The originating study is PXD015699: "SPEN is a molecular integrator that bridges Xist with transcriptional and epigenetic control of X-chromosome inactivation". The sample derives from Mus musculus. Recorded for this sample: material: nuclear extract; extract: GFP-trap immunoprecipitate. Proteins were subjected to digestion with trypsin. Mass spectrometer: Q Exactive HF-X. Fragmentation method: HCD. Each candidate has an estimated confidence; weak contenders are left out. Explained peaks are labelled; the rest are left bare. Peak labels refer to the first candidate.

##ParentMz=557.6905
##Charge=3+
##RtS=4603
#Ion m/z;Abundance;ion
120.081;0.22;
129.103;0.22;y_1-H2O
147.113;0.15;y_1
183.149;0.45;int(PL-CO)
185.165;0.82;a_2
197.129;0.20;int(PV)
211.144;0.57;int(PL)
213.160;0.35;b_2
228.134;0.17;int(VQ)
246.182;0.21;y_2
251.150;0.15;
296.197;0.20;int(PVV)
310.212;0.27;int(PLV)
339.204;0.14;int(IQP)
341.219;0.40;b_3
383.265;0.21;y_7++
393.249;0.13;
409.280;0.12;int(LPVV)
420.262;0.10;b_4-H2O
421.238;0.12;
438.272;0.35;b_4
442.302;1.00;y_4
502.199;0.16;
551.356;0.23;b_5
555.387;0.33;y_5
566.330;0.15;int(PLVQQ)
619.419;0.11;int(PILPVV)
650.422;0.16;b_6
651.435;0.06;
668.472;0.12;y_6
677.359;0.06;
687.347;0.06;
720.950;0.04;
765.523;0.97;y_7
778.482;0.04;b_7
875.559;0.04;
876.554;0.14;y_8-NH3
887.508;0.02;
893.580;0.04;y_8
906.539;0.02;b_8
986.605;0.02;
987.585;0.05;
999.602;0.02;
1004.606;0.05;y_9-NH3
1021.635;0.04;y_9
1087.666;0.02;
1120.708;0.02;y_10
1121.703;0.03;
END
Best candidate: VIQPLVQQPILPVVK 0.99
Elemental formula: C80H139N19O19 | Precursor error: +0.1 ppm | Matched intensity: 87% | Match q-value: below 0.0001 | From protein: RNA-binding protein 26 (Rbm26, Q6NZN0) | Position in protein: 624-638 | Organism: Mus musculus | Stretches of unproven order: V1-I2, P12-V13